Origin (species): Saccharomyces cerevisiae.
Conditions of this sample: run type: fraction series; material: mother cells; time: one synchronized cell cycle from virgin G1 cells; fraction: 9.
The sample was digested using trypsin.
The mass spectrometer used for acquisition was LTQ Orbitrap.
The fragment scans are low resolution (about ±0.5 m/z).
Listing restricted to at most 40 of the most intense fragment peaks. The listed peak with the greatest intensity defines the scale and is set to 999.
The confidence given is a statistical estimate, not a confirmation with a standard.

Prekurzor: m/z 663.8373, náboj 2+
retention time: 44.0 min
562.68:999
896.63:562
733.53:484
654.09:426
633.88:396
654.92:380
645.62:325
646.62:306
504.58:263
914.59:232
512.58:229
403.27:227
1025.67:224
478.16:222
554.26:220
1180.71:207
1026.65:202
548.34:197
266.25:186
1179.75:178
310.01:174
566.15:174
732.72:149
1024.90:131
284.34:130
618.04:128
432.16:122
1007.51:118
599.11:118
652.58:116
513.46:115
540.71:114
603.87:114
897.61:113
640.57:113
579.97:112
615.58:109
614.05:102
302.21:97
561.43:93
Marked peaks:
mz,ion
733.53,y7+
896.63,y8+
1025.67,y9+
562.68,y10++
302.21,b3+
284.34,b3-H2O+
403.27,a4+ or y3+
897.61,y8+ isotope
Plausible peptides:
* SDVEYSSGVLHK[Label:13C(6)], probability 0.99
PTMs: a heavy SILAC label on K12; Molecular formula: C51[13C]6H89N15O21; Mass error: +3.1 ppm; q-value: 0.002; Protein match: Pre-mRNA-processing factor 19 (PRP19, P32523); Taxon: Saccharomyces cerevisiae; Neutral mass: 1325.660 Da